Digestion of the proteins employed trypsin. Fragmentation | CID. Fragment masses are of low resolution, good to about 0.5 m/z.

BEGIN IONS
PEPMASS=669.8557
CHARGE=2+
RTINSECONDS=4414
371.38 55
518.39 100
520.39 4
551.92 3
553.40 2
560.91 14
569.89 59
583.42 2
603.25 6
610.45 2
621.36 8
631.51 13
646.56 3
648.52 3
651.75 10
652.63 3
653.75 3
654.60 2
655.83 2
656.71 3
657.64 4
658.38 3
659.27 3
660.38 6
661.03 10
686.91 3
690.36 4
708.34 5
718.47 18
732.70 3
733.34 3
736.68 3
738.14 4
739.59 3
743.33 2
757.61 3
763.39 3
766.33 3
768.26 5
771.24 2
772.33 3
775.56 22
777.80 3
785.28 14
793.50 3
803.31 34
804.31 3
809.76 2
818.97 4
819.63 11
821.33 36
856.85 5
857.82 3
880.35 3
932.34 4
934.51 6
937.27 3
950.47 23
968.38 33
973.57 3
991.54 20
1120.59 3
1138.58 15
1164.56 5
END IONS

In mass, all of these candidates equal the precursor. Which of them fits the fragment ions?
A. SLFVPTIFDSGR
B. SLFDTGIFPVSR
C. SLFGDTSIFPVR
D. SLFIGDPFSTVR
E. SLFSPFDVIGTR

Best fit: C
Looking at matched b and y ions, we get 4 for A, 7 for B, 15 for C, 6 for D and 5 for E.

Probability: 0.99
What each peak is: 371.38 [y3], 518.39 [y4], 631.51 [y5], 718.47 [y6], 819.63 [y7], 934.51 [y8], 991.54 [y9], 1138.58 [y10], 569.89 [y10^2], 520.39 [b5], 621.36 [b6], 708.34 [b7], 821.33 [b8], 968.38 [b9], 1164.56 [b11], 973.57 [y9-H2O], 1120.59 [y10-H2O], 560.91 [y10-H2O^2], 603.25 [b6-H2O], 690.36 [b7-H2O], 803.31 [b8-H2O], 950.47 [b9-H2O], 661.03 [precursor-H2O^2], 804.31 [b8-H2O+i]